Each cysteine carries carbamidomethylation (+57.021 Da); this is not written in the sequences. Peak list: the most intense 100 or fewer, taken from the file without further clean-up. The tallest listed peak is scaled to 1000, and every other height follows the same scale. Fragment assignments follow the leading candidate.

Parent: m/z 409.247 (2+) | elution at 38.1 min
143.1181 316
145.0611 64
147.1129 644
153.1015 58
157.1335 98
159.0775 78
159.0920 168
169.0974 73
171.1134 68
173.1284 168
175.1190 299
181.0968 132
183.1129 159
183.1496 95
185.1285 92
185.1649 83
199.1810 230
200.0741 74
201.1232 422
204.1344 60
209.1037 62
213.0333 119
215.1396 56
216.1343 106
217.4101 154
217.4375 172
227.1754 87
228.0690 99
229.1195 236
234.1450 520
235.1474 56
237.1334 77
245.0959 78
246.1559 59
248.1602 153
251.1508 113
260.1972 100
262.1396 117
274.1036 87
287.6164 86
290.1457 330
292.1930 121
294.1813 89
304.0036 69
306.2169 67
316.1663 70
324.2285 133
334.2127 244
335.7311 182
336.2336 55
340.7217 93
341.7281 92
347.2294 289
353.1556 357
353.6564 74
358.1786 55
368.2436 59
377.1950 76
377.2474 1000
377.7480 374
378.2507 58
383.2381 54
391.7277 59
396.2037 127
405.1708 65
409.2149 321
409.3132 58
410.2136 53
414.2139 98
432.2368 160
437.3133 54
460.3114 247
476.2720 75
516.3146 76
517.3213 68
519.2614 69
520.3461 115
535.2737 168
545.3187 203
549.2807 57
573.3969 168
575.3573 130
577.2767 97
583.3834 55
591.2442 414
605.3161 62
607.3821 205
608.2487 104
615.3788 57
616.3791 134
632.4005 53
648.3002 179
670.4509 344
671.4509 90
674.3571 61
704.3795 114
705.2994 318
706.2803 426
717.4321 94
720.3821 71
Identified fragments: 147.1129 [y1 +K], 234.1450 [y2 +S], 347.2294 [y3 +I], 460.3114 [y4 +L], 573.3969 [y5 +I], 670.4509 [y6 +P], 335.7311 [y6(2+)], 245.0959 [b2 +M(ox)P], 358.1786 [b3 +I], 216.1343 [y2-H2O], 181.0968 [b2-CH4SO], 294.1813 [b3-CH4SO], 520.3461 [b5-CH4SO], 607.3821 [b6-CH4SO], 377.2474 [parent-CH4SO(2+)], 235.1474 [y2 M+1], 336.2336 [y6(2+) M+1], 377.7480 [parent-CH4SO(2+) M+1], 378.2507 [parent-CH4SO(2+) M+2], 671.4509 [y6 M+1]
Likeliest peptide: M(ox)PILISK - confident
PTMs: oxidation on M1; Formula: C37H68N8O10S; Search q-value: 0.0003

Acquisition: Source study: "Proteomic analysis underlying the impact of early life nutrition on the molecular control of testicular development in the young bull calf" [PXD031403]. Species sampled: Bos taurus. Protease used: trypsin. The spectra come from Q Exactive, and fragmentation was by HCD.